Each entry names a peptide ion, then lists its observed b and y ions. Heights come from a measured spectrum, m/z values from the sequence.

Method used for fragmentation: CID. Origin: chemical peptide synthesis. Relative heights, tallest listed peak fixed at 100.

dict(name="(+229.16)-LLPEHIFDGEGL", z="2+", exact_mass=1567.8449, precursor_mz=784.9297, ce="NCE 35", ions=[
    (343.254, 5, "b1+"),
    (444.217, 1, "y8++"),
    (456.338, 13, "b2+"),
    (466.792, 20, "b6++"),
    (490.214, 2, "y5+"),
    (540.326, 11, "b7++"),
    (557.264, 1, "y10++"),
    (597.840, 32, "b8++"),
    (626.350, 18, "b9++"),
    (637.283, 14, "y6+"),
    (682.434, 12, "b4+"),
    (690.872, 100, "b10++"),
    (719.382, 53, "b11++"),
    (750.367, 4, "y7+"),
    (819.493, 18, "b5+"),
    (887.426, 4, "y8+"),
    (932.577, 30, "b6+"),
    (1079.645, 10, "b7+"),
    (1113.521, 10, "y10+"),
    (1194.672, 4, "b8+"),
    (1226.605, 2, "y11+")
])

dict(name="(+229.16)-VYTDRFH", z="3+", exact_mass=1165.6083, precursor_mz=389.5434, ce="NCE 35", ions=[
    (156.077, 32, "y1+"),
    (230.127, 42, "y3++"),
    (287.640, 5, "y4++"),
    (303.145, 7, "y2+"),
    (329.239, 34, "b1+"),
    (338.164, 13, "y5++"),
    (419.696, 7, "y6++"),
    (432.742, 100, "b5++"),
    (459.246, 8, "y3+"),
    (492.302, 69, "b2+"),
    (506.277, 62, "b6++"),
    (574.273, 27, "y4+"),
    (593.350, 5, "b3+"),
    (675.321, 10, "y5+"),
    (708.377, 19, "b4+"),
    (838.384, 3, "y6+")
])

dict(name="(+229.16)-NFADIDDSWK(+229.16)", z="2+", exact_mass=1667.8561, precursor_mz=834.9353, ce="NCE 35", ions=[
    (344.213, 13, "b1+"),
    (376.276, 16, "y1+"),
    (491.282, 15, "b2+"),
    (562.355, 22, "y2+"),
    (649.387, 100, "y3+"),
    (677.346, 83, "b4+"),
    (764.414, 51, "y4+"),
    (790.430, 12, "b5+"),
    (879.441, 15, "y5+"),
    (905.457, 47, "b6+"),
    (992.525, 61, "y6+"),
    (1020.484, 79, "b7+"),
    (1107.552, 20, "y7+"),
    (1178.589, 15, "y8+"),
    (1293.595, 6, "b9+"),
    (1325.657, 12, "y9+")
])

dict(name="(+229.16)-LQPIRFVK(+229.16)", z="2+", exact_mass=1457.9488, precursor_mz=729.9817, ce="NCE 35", ions=[
    (343.254, 53, "b1+"),
    (376.276, 52, "y1+"),
    (419.279, 7, "b5++"),
    (471.313, 88, "b2+"),
    (475.344, 12, "y2+"),
    (492.813, 9, "b6++"),
    (494.829, 22, "y6++"),
    (542.347, 22, "b7++"),
    (558.858, 19, "y7++"),
    (568.366, 3, "b3+"),
    (622.413, 27, "y3+"),
    (681.450, 16, "b4+"),
    (778.514, 12, "y4+"),
    (837.551, 17, "b5+"),
    (891.598, 5, "y5+"),
    (984.619, 11, "b6+"),
    (988.651, 100, "y6+"),
    (1083.688, 40, "b7+"),
    (1116.709, 50, "y7+")
])

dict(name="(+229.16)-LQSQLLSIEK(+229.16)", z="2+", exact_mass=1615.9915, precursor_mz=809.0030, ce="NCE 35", ions=[
    (343.254, 30, "b1+"),
    (376.276, 54, "y1+"),
    (471.313, 37, "b2+"),
    (505.318, 53, "y2+"),
    (530.334, 7, "y7++"),
    (558.345, 19, "b3+"),
    (618.402, 32, "y3+"),
    (686.403, 62, "b4+"),
    (705.434, 100, "y4+"),
    (799.488, 67, "b5+"),
    (818.518, 50, "y5+"),
    (912.572, 74, "b6+"),
    (931.603, 43, "y6+"),
    (999.604, 33, "b7+"),
    (1059.661, 17, "y7+"),
    (1112.688, 13, "b8+"),
    (1146.693, 47, "y8+"),
    (1241.730, 45, "b9+"),
    (1274.752, 41, "y9+")
])

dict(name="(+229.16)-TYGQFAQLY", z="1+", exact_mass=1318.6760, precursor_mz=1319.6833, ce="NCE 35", ions=[
    (494.261, 5, "y4+"),
    (551.303, 5, "b3+"),
    (679.361, 24, "b4+"),
    (826.409, 32, "y7+"),
    (897.467, 37, "b6+"),
    (989.473, 1, "y8+"),
    (1025.525, 100, "b7+"),
    (1138.609, 82, "b8+")
])

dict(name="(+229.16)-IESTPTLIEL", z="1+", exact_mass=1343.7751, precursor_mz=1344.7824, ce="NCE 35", ions=[
    (472.297, 14, "b2+"),
    (559.329, 15, "b3+"),
    (660.377, 52, "b4+"),
    (685.413, 4, "y6+"),
    (858.477, 23, "b6+"),
    (971.561, 71, "b7+"),
    (1002.535, 1, "y9+"),
    (1084.645, 100, "b8+"),
    (1213.688, 79, "b9+")
])

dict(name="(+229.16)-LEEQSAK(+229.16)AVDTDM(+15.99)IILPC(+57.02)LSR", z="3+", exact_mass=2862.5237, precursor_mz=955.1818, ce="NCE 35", ions=[
    (472.297, 6, "b2+"),
    (601.339, 6, "b3+"),
    (622.866, 25, "b7++"),
    (632.318, 38, "y5+"),
    (658.385, 25, "b8++"),
    (707.919, 31, "b9++"),
    (729.398, 6, "b4+"),
    (745.403, 19, "y6+"),
    (765.432, 88, "b10++"),
    (816.430, 12, "b5+"),
    (858.487, 19, "y7+"),
    (873.470, 100, "b12++"),
    (971.571, 25, "y8+"),
    (1003.529, 19, "b14++"),
    (1060.072, 25, "b15++"),
    (1116.614, 31, "b16++"),
    (1118.606, 19, "y9+"),
    (1334.681, 19, "y11+")
])

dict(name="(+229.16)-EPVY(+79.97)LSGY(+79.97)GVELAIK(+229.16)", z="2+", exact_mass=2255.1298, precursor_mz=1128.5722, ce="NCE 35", ions=[
    (359.213, 78, "b1+"),
    (376.276, 100, "y1+"),
    (456.266, 8, "b2+"),
    (479.810, 2, "y7++"),
    (489.360, 67, "y2+"),
    (555.334, 43, "b3+"),
    (560.397, 57, "y3+"),
    (601.325, 4, "y8++"),
    (629.836, 3, "y9++"),
    (673.481, 57, "y4+"),
    (729.894, 5, "y11++"),
    (798.364, 60, "b4+"),
    (802.524, 43, "y5+"),
    (851.409, 8, "y12++"),
    (900.943, 24, "y13++"),
    (901.592, 20, "y6+"),
    (911.448, 75, "b5+"),
    (949.469, 37, "y14++"),
    (958.613, 58, "y7+"),
    (998.480, 32, "b6+"),
    (1055.501, 20, "b7+"),
    (1201.643, 16, "y8+"),
    (1258.665, 44, "y9+"),
    (1298.531, 35, "b8+"),
    (1345.697, 70, "y10+"),
    (1355.552, 10, "b9+"),
    (1454.621, 37, "b10+"),
    (1458.781, 51, "y11+"),
    (1583.663, 32, "b11+"),
    (1696.747, 41, "b12+"),
    (1701.810, 26, "y12+"),
    (1767.785, 28, "b13+"),
    (1800.879, 38, "y13+"),
    (1880.869, 68, "b14+"),
    (1897.932, 98, "y14+")
])

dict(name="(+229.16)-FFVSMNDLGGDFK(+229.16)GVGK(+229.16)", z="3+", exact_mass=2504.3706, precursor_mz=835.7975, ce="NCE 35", ions=[
    (376.276, 5, "y1+"),
    (377.239, 11, "b1+"),
    (433.297, 11, "y2+"),
    (473.826, 4, "y5++"),
    (524.307, 16, "b2+"),
    (532.366, 3, "y3+"),
    (547.360, 100, "y6++"),
    (589.387, 19, "y4+"),
    (604.874, 3, "y7++"),
    (623.375, 15, "b3+"),
    (633.385, 5, "y8++"),
    (661.895, 10, "y9++"),
    (710.407, 9, "b4+"),
    (718.437, 55, "y10++"),
    (775.951, 6, "y11++"),
    (841.448, 2, "b5+"),
    (898.492, 7, "y13++"),
    (942.008, 29, "y14++"),
    (946.645, 3, "y5+"),
    (955.491, 3, "b6+"),
    (959.003, 16, "b13++"),
    (987.513, 4, "b14++"),
    (991.543, 15, "y15++"),
    (1037.048, 11, "b15++"),
    (1065.558, 26, "b16++"),
    (1070.518, 31, "b7+"),
    (1093.713, 4, "y6+"),
    (1183.602, 3, "b8+"),
    (1240.623, 2, "b9+"),
    (1265.762, 1, "y8+"),
    (1297.645, 2, "b10+"),
    (1322.783, 4, "y9+"),
    (1412.672, 19, "b11+"),
    (1435.867, 1, "y10+")
])